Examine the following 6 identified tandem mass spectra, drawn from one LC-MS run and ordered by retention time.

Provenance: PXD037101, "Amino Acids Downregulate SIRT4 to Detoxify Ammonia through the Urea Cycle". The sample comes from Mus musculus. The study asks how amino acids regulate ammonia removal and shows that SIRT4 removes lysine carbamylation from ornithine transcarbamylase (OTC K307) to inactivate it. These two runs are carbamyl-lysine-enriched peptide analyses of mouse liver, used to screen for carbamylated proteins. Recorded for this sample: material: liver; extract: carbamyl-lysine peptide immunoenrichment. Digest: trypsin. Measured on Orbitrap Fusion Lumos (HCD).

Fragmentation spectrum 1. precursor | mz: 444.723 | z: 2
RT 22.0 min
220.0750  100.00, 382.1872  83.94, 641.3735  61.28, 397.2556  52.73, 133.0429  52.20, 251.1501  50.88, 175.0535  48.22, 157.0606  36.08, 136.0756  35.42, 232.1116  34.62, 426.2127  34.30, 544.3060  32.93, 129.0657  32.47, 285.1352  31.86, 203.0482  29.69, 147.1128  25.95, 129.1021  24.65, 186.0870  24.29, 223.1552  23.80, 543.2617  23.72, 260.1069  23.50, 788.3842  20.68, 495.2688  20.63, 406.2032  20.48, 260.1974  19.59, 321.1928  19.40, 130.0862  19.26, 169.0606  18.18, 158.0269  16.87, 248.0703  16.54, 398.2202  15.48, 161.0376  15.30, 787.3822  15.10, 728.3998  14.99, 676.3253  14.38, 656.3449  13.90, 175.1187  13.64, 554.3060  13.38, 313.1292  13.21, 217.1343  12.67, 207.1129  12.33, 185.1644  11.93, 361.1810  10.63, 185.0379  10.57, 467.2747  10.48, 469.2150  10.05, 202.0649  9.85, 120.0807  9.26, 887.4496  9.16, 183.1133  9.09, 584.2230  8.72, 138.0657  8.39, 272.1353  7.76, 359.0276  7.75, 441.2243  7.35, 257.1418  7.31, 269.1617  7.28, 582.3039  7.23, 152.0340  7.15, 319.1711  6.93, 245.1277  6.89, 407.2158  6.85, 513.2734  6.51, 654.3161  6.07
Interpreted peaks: 147.1128 (y1+ +K) | 260.1974 (y2+ +L) | 397.2556 (y3+ +H) | 641.3735 (y5+ +PF) | 321.1928 (y5++) | 728.3998 (y6+ +S) | 248.0703 (b2+ +C[+57.0215]S) | 129.1021 (y1-H2O+) | 130.0862 (y1-NH3+) | 133.0429 (a1+) | 220.0750 (a2+) | 382.1872 (int(PFH)) | 398.2202 (int(FHL)) | 495.2688 (int(PFHL)) | 120.0807 (imm. F)
Match: C[+57.0215]SPFHLK (very high)

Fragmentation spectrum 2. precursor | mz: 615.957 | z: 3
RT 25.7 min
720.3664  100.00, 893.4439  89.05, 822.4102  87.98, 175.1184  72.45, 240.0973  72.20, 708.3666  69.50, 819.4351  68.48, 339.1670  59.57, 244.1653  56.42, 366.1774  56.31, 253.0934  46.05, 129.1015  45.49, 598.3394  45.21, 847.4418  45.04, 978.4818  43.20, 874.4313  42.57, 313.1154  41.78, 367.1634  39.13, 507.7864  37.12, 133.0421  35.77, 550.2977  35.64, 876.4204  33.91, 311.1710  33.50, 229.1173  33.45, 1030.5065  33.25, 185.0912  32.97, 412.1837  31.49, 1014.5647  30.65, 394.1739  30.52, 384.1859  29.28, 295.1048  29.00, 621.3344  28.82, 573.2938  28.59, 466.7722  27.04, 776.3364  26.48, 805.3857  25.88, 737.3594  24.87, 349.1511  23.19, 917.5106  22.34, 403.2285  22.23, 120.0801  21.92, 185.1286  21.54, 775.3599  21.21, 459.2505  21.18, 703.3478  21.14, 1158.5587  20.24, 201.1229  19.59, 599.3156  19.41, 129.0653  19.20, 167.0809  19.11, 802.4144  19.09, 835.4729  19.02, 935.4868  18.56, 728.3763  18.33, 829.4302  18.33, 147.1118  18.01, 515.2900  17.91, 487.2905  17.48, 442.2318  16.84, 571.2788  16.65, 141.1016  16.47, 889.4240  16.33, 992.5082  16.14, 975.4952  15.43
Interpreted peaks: 175.1184 (y1+ +R) | 737.3594 (y6+) | 874.4313 (y7+ +H) | 1030.5065 (y9+ +GV) | 1158.5587 (y10+ +Q) | 728.3763 (y13++ +PSL) | 571.2788 (y10-NH3++) | 133.0421 (imm. C(cam))
Match: ETC[+57.0215]PSLQGVHNTSYPR (high)

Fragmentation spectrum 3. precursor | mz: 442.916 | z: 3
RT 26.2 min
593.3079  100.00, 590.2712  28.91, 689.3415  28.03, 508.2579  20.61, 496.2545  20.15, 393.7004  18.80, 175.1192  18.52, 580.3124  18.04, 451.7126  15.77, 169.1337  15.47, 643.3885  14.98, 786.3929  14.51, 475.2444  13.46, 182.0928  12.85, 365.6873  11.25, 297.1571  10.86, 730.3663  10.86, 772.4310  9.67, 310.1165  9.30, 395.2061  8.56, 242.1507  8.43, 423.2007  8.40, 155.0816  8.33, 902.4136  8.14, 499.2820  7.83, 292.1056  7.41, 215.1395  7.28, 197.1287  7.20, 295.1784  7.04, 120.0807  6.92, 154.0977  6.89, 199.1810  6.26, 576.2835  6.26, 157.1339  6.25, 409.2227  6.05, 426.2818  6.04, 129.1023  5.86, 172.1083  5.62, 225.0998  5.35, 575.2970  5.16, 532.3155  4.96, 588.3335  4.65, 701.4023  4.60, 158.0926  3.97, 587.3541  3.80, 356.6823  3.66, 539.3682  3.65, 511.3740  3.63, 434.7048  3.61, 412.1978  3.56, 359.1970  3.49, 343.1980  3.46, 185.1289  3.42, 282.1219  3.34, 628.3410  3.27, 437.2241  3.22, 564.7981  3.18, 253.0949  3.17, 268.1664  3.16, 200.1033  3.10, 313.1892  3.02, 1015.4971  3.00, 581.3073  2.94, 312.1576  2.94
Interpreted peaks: 175.1192 (y1+ +R) | 628.3410 (y6+) | 426.2818 (b4+) | 539.3682 (b5+ +I) | 158.0926 (y1-NH3+) | 120.0807 (b2-NH3++) | 511.3740 (a5+)
Match: RVGLIC[+57.0215]EGAPVR (high)
Probably mixed in: QAILGDHPSSFR [z=3] - 200.1033 (b2+) | 313.1892 (b3+) | 409.2227 (y3+) | 496.2545 (y4+) | 593.3079 (y5+) | 730.3663 (y6+) | 902.4136 (y8+) | 1015.4971 (y9+)

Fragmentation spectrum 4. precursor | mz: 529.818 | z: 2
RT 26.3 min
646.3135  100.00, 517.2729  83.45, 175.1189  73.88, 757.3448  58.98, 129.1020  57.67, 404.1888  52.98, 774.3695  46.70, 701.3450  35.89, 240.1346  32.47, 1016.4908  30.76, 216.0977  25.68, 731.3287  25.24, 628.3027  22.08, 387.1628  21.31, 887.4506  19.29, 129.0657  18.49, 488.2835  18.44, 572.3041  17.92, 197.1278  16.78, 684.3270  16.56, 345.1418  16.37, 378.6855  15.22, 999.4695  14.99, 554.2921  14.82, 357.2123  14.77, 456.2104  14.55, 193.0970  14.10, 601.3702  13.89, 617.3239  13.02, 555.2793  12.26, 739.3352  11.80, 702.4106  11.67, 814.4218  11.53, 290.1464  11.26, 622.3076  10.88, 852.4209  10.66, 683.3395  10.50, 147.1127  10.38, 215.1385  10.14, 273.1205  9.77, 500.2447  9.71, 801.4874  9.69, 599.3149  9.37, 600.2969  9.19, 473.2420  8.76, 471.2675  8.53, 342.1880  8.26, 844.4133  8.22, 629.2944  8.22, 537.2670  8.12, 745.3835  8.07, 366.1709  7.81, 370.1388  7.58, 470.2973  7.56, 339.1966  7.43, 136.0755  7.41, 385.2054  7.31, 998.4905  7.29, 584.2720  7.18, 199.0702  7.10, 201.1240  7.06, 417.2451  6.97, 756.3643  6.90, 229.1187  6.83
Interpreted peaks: 147.1127 (y1+ +K) | 601.3702 (y5+) | 702.4106 (y6+ +T) | 801.4874 (y7+ +V) | 357.2123 (b3+ +EKV) | 129.1020 (y1-H2O+) | 240.1346 (b2-H2O+) | 339.1966 (b3-H2O+)
Match: EKVTPLMIK (high)

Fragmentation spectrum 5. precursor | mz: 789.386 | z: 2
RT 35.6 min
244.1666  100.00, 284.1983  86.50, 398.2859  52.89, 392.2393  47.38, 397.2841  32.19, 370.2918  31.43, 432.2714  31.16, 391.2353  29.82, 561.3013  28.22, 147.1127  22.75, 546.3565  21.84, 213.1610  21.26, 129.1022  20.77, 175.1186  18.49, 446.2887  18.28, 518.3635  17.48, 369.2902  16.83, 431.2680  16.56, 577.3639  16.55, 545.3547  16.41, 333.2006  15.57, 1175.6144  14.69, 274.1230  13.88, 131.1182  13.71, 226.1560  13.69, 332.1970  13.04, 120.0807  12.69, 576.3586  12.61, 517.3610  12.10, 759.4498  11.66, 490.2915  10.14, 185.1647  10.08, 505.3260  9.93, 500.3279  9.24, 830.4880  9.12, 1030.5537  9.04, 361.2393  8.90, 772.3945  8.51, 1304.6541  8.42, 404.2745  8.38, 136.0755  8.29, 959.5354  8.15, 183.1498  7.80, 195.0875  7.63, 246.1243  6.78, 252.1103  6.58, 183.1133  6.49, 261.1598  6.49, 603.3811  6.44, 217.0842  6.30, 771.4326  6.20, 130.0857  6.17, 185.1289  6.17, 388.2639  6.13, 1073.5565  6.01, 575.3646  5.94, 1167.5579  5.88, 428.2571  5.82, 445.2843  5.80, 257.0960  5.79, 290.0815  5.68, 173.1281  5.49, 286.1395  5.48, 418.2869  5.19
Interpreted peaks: 147.1127 (y1+ +K) | 361.2393 (y3+ +TI) | 490.2915 (y4+ +E) | 603.3811 (y5+ +I) | 759.4498 (y7+ +GV) | 830.4880 (y8+ +A) | 959.5354 (y9+ +E) | 1175.6144 (y11+ +SE) | 1304.6541 (y12+ +E) | 274.1230 (b2+ +LC[+57.0215]) | 129.1022 (y1-H2O+) | 130.0857 (y1-NH3+) | 246.1243 (a2+)
Match: LC[+57.0215]ESEEAGVIETIK (high)

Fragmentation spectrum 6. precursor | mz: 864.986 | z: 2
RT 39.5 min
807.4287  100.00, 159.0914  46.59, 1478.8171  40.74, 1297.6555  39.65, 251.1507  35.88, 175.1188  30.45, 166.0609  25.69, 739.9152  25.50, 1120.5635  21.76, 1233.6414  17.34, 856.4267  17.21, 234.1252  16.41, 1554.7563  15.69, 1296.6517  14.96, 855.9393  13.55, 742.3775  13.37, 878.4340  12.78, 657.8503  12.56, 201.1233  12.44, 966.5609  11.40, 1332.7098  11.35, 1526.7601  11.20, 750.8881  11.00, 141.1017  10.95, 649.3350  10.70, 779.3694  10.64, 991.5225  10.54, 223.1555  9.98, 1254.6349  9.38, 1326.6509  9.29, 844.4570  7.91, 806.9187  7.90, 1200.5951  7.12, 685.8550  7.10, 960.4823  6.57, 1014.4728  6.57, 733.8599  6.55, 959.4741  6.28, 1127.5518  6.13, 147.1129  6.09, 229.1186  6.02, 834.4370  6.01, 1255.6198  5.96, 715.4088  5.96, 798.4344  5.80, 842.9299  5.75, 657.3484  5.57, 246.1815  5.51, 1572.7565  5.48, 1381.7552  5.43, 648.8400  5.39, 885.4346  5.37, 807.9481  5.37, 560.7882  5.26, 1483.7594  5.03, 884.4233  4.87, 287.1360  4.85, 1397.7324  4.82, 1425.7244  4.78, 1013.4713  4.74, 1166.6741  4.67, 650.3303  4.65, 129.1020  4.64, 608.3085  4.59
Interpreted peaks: 147.1129 (y1+ +K) | 246.1815 (y2+ +V) | 966.5609 (y8+) | 1166.6741 (y10+ +TV) | 1381.7552 (y12+ +SQ) | 1478.8171 (y13+ +P) | 739.9152 (y13++) | 251.1507 (b2+ +IH) | 685.8550 (b12++) | 129.1020 (y1-H2O+) | 223.1555 (a2+)
Match: IHPSQTVHEVLELVK (very high)
Probably mixed in: DIWPTRDEIQAVER [z=2] - 175.1188 (y1+) | 229.1186 (b2+) | 715.4088 (y6+) | 844.4570 (y7+) | 884.4233 (b7+) | 959.4741 (y8+) | 1013.4713 (b8+)